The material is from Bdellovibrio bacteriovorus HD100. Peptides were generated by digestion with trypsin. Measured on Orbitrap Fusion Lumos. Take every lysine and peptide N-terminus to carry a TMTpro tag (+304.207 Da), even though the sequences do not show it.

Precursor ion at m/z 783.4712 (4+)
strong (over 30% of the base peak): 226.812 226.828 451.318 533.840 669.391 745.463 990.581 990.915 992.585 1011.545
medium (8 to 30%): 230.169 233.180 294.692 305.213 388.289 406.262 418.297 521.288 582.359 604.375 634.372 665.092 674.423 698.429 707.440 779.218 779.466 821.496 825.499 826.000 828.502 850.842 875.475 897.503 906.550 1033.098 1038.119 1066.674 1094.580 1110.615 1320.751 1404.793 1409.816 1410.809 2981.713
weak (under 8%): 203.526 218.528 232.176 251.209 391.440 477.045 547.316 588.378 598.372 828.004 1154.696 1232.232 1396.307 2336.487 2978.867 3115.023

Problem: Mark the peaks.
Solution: {"451.318": "y1 +K", "582.359": "y2 +M", "669.391": "y3 +S", "897.503": "y5 +ID", "1011.545": "y6 +N", "1110.615": "y7 +V", "1320.751": "y9 +PL", "1033.098": "y13 2+", "406.262": "b1 +T", "521.288": "b2 +D", "634.372": "b3 +L", "1066.674": "b4 +K", "533.840": "b4 2+", "604.375": "b8 3+", "674.423": "b10 3+ +PL", "707.440": "b11 3+ +V", "745.463": "b12 3+ +N", "821.496": "b14 3+ +ID", "779.218": "prec-NH3 4+", "305.213": "tag ion", "779.466": "prec-NH3 4+ 13C"}

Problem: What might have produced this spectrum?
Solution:
* TDLKPNTKPLVNIDSMK, 0.99

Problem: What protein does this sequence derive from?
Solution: Translocation and assembly module TamB C-terminal domain-containing protein (Bd2494, Q6MKB2), residues 418 to 434.

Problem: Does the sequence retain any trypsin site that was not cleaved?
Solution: No site was missed.

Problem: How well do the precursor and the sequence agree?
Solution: From the calculated m/z, 783.4717, an error of -0.7 ppm follows.

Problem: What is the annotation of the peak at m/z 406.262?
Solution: m/z 406.262 corresponds to b1, i.e. the first residue (T), charge 1+.